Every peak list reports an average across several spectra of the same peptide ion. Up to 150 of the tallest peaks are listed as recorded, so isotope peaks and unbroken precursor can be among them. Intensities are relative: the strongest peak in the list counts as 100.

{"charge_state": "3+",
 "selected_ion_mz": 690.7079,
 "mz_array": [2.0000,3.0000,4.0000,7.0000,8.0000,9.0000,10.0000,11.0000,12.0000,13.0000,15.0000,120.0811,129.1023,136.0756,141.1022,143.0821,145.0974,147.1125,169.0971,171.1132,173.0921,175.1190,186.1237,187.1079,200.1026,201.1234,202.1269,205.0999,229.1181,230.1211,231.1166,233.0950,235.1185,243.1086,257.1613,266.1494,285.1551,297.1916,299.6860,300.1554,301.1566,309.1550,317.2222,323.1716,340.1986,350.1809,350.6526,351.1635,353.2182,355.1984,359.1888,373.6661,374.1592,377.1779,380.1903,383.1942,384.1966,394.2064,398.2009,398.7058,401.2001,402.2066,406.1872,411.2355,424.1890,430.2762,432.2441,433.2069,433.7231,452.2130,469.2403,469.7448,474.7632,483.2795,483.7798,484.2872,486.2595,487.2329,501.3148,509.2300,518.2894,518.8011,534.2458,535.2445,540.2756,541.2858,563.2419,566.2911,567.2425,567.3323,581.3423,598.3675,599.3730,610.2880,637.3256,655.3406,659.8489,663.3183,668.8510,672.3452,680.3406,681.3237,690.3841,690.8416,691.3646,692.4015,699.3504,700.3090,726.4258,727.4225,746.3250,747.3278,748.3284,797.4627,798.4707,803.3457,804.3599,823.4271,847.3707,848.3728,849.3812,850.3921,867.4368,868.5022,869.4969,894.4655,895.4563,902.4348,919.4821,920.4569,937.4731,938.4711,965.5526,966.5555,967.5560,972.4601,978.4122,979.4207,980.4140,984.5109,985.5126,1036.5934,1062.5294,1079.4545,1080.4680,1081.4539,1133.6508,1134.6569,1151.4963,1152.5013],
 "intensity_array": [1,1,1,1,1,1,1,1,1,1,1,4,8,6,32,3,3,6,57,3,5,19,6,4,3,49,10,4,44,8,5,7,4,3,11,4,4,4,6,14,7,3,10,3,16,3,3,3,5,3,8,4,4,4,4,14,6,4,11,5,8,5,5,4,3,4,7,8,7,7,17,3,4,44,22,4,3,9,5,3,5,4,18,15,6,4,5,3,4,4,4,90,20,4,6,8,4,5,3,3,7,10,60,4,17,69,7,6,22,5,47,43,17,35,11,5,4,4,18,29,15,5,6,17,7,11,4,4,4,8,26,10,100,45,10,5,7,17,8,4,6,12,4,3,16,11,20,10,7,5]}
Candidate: APAK(carb)ESAPAAPAPAAQPALAAR
ID confidence: high
Not ruled out: (carb)-APAKESAPAAPAPAAQPALAAR, very low
The peaks do not settle the modification site.
Mods: carbamylation on K4 | Monoisotopic mass: 2069.1018 Da | Intensity explained: 46% | Backbone bonds with an ion: 15 of 21 | Residues whose order the peaks leave open: A1-P2, A3-K4, S6-P8, L19-A21
Fragment annotation, assuming the first:
- 141.1022: a2+
- 143.0821: internal AA
- 169.0971: b2+
- 175.1190: y1+
- 200.1026: internal AQ
- 266.1494: internal PAP
- 299.6860: y6++
- 340.1986: internal PAK(carb)
- 353.2182: internal PALA
- 355.1984: y7-NH3++
- 394.2064: b4-NH3+
- 398.2009: b8++
- 398.7058: b8++ 13C
- 411.2355: b4+
- 430.2762: y4+
- 433.7231: b9++
- 469.2403: b10++
- 469.7448: b10++ 13C
- 474.7632: y10-NH3++
- 483.2795: y10++
- 483.7798: y10++ 13C
- 484.2872: y10++ 13C2
- 501.3148: y5+
- 518.8011: y11++
- 540.2756: b5+
- 541.2858: b5+ 13C
- 567.3323: y12++
- 581.3423: y6-NH3+
- 598.3675: y6+
- 599.3730: y6+ 13C
- 610.2880: b6-NH3+
- 637.3256: b14++
- 680.3406: b7-H2O+
- 681.3237: b7-NH3+
- 726.4258: y7+
- 727.4225: y7+ 13C
- 797.4627: y8+
- 798.4707: y8+ 13C
- 868.5022: y9+
- 869.4969: y9+ 13C
- 920.4569: b10-NH3+
- 937.4731: b10+
- 938.4711: b10+ 13C
- 965.5526: y10+
- 966.5555: y10+ 13C
- 967.5560: y10+ 13C2
- 1036.5934: y11+
- 1133.6508: y12+
- 1134.6569: y12+ 13C

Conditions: Species: Escherichia coli. Ions fragmented via HCD.